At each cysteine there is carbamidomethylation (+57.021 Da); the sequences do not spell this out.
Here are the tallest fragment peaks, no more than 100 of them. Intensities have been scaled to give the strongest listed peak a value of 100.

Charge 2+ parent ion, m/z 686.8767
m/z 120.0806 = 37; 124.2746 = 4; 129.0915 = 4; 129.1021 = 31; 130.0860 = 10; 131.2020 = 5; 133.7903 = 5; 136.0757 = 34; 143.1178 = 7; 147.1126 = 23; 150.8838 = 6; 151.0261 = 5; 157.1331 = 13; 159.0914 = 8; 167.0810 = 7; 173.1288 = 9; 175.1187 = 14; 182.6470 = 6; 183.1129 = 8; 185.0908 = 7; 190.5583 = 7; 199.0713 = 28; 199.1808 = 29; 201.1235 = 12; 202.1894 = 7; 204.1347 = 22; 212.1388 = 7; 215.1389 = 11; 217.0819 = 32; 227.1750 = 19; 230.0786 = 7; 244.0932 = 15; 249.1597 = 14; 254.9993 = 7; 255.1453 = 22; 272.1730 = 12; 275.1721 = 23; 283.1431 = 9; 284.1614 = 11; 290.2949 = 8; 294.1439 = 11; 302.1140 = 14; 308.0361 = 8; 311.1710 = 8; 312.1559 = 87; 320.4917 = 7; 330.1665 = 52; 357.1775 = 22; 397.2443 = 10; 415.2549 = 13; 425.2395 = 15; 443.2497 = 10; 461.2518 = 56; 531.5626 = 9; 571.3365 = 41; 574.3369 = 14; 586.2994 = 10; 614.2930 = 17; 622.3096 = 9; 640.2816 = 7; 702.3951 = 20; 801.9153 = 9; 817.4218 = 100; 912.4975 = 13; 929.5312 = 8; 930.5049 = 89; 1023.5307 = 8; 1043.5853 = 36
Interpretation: ESIILN(+0.98)GAIWAGK (prob. 99%)
Mods: deamidation on N6 | Formula: C63H101N15O19 | Error: -0.7 ppm | Bonds covered: 10 of 12 | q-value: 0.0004 | Source protein: Uncharacterized protein (Fjoh_4371, A5FBP5) | Position in protein: 124-136 | Neutral mass: 1371.739 Da | Order not shown by the fragments: E1-S2, G7-A8
Explained peaks:
129.1021	y1-H2O
130.0860	y1-NH3
147.1126	y1
159.0914	W immonium
173.1288	internal SI-CO
183.1129	internal SI-H2O
199.0713	b2-H2O
199.1808	internal II-CO
201.1235	internal SI
204.1347	y2
217.0819	b2
227.1750	internal II
244.0932	internal N(+0.98)GA
275.1721	y3
312.1559	b3-H2O
330.1665	b3
357.1775	internal LN(+0.98)GA
415.2549	a4
425.2395	b4-H2O
443.2497	b4
461.2518	y4
574.3369	y5
702.3951	y7
817.4218	y8
912.4975	b9
930.5049	y9
1043.5853	y10

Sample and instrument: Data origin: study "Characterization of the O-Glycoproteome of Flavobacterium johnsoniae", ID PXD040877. Material from Flavobacterium johnsoniae UW101 was analysed. Experimental condition: strain: UW101; extract: SDS-PAGE gel bands, trypsin digest. Cleavage enzyme: trypsin. Instrument of acquisition: Orbitrap Fusion Lumos.